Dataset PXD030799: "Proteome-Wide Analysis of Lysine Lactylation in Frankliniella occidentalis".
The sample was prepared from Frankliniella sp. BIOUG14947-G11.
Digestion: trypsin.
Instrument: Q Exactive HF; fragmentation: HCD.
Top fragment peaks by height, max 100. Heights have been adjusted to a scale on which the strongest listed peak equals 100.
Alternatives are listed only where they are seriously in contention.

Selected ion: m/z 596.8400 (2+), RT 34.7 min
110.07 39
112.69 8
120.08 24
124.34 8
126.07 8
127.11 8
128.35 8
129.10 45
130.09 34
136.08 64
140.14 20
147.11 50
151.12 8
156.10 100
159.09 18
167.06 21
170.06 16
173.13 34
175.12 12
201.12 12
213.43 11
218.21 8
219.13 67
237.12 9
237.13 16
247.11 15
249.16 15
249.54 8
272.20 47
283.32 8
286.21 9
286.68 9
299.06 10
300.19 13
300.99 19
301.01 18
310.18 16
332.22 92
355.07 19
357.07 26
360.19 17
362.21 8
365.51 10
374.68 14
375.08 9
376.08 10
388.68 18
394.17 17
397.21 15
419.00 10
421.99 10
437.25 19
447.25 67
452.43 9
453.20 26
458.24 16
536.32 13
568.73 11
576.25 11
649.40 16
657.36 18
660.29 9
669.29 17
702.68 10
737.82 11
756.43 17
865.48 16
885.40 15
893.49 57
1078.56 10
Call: K[Lactyl]VHVIFSYK
Match probability: 0.90
Lower-ranked matches: none in contention
Molecular formula: C58H89N13O14
Matched intensity: 41%
Bond coverage: 7 of 8
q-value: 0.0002
Observed mass: 1191.665 Da
Order not shown by the fragments: K1-V2
Fragment ions:
mz,ion
110.07,imm H
120.08,imm F
129.10,y1-H2O
130.09,y1-NH3
136.08,imm Y
147.11,y1
173.13,a1
272.20,a2
300.19,b2
310.18,y2
397.21,y3
437.25,b3
447.25,y7++
536.32,b4
649.40,b5
657.36,y5
756.43,y6
865.48,b7-H2O
893.49,y7